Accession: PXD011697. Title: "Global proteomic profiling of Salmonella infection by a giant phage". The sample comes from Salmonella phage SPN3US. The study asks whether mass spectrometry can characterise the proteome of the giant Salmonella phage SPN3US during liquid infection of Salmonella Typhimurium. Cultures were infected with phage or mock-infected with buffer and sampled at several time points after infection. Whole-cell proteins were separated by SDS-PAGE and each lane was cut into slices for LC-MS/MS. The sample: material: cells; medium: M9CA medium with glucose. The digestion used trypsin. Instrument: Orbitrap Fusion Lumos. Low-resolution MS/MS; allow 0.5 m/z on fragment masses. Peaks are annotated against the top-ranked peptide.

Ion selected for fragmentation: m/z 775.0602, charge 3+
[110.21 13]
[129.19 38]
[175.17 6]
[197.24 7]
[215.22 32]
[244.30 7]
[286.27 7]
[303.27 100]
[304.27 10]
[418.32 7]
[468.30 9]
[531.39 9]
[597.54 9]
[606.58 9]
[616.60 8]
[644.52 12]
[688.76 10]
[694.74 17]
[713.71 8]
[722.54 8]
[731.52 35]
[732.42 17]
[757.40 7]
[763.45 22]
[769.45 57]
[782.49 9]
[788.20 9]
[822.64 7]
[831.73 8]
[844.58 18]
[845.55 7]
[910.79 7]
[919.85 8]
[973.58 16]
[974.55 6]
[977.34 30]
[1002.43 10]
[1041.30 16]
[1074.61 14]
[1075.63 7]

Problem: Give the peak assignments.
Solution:
175.17: y1 +R
303.27: y2 +Q
418.32: y3 +D
531.39: y4 +I
644.52: y5 +L
731.52: y6 +S
844.58: y7 +L
973.58: y8 +E
1074.61: y9 +T
606.58: y10++ +H
713.71: y12++ +VD
919.85: y15++ +QFH
977.34: y16++ +D
1041.30: y17++ +K
694.74: y17+++
286.27: y2-NH3
597.54: y10-H2O++
468.30: b4-H2O
616.60: b10-H2O++
788.20: b13-H2O++
831.73: b14-H2O++
215.22: a2
688.76: y17-H2O+++ or y17-NH3+++
769.45: precursor-H2O+++
110.21: immonium H
732.42: y6 M+1
845.55: y7 M+1
974.55: y8 M+1
1075.63: y9 M+1

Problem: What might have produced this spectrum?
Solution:
1. EIKDQFHVDHTELSLIDQR - very strong, 99%

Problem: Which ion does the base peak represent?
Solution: At m/z 303.27 the ion is y2, which denotes the last 2 residues (QR), charge 1+.